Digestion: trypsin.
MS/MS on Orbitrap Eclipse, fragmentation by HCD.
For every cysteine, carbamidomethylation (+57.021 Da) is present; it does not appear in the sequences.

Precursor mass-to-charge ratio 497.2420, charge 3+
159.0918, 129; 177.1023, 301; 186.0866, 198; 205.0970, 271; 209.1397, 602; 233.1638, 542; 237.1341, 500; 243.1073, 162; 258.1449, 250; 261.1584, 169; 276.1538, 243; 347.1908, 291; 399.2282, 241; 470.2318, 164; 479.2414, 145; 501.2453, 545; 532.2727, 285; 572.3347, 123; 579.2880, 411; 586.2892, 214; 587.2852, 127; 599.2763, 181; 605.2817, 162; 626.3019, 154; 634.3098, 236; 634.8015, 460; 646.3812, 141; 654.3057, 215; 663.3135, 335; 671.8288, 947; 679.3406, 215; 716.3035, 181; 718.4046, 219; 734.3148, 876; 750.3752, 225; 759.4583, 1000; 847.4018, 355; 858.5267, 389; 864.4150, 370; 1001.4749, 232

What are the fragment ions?
mz,ion
276.1538,y2+
347.1908,y3+
532.2727,y5+
679.3406,y6+
750.3752,y7+
864.4150,y8+
1001.4749,y9+
501.2453,y9++
579.2880,y11++
671.8288,y13++
205.0970,b2+
626.3019,b6+
258.1449,y2-H2O+
847.4018,y8-NH3+
634.3098,y12-H2O++
634.8015,y12-NH3++
599.2763,b12-NH3++
663.3135,b13-H2O++
177.1023,a2+
186.0866,GQ internal
209.1397,VH-CO internal
237.1341,VH internal
243.1073,GQG internal

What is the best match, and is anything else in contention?
- FGQGVHNAFGQAEK (prob. 0.99)